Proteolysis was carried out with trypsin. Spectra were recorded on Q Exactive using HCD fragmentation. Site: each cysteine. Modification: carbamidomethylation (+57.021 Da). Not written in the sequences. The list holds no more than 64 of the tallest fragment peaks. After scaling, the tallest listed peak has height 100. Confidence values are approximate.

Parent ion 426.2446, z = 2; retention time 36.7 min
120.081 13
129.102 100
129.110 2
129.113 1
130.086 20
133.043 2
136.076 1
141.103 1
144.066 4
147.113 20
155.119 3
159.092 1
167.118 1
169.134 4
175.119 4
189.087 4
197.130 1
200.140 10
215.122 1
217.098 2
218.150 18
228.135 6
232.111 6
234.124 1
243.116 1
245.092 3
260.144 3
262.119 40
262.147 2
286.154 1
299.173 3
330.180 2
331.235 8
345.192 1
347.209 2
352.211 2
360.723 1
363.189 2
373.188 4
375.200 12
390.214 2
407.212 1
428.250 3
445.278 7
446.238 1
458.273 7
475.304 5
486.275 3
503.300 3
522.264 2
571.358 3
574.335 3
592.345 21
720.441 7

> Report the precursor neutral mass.
Take the m/z, subtract 1.00728, multiply what remains by 2, and you get 850.475 Da.

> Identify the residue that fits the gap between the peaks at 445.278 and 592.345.
Gap: 147.067 | Match: phenylalanine (F) | Residue mass: 147.068

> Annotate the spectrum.
120.081 immonium F
129.102 y1-H2O
130.086 y1-NH3
147.113 y1
200.140 y2-H2O
218.150 y2
243.116 b2-NH3
260.144 b2
299.173 int. NIA
331.235 y3
352.211 y6-NH3^2
360.723 y6^2
375.200 int. FNI
390.214 int. KFN
407.212 b3
428.250 y4-NH3
445.278 y4
446.238 int. FNIA
503.300 int. KFNI
592.345 y5
720.441 y6

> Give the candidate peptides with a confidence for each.
MKFNIAK
How sure: confident, 99%